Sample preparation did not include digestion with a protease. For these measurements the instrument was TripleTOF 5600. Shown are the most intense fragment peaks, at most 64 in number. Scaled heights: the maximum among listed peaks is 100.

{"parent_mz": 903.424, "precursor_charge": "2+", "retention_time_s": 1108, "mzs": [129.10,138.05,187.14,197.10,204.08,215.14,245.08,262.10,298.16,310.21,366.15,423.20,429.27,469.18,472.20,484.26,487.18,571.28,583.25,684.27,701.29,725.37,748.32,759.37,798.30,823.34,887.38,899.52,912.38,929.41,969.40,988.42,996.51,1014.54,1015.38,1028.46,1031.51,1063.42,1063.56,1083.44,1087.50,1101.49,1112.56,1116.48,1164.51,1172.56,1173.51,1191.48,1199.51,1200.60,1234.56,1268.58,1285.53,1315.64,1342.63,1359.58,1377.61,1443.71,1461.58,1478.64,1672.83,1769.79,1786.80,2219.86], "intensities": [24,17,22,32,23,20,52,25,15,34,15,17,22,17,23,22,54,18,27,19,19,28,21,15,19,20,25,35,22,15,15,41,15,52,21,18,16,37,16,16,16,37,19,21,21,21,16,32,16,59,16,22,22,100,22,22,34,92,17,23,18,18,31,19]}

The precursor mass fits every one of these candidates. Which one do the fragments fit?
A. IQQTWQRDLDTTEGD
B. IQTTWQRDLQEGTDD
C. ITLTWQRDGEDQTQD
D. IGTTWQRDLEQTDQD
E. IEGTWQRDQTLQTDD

Best fit: C

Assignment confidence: 99%
Peaks accounted for: b2 = 215.14, b3-H2O = 310.21, b4 = 429.27, b7 = 899.52, b8 = 1014.54, y9 = 1063.42, y10 = 1191.48, b10 = 1200.60, b11 = 1315.64, y11-H2O = 1359.58, b12 = 1443.71, y12-NH3 = 1461.58, y12 = 1478.64